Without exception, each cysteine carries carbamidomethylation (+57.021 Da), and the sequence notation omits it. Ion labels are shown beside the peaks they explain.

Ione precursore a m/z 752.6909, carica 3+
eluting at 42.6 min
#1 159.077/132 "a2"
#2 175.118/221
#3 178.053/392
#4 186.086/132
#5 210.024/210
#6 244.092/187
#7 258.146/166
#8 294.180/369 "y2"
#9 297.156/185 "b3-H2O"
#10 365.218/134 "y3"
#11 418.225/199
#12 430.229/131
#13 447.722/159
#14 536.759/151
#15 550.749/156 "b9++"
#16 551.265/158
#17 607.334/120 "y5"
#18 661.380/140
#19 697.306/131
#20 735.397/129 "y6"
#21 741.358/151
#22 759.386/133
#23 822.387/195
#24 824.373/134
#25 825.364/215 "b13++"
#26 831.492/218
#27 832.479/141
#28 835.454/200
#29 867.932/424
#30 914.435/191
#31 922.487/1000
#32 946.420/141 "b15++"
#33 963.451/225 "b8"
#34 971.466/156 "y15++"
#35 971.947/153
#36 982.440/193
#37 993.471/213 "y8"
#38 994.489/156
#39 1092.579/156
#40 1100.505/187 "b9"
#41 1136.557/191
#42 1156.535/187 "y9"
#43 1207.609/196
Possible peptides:
* GEKN(+0.98)FRTEHYEEQIEAFK	65%
* GEKNFR(+0.98)TEHYEEQIEAFK	25%
* other	10%
The doubt is over which residue is modified.
Protein's organism: Homo sapiens

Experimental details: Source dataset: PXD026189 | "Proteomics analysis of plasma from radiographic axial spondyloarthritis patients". The biological material was derived from Homo sapiens. Conditions of this sample: material: depleted plasma; treatment: adalimumab; clinical group: axial spondyloarthritis, non-responder. Protein cleavage by trypsin. Instrument used: Q Exactive HF.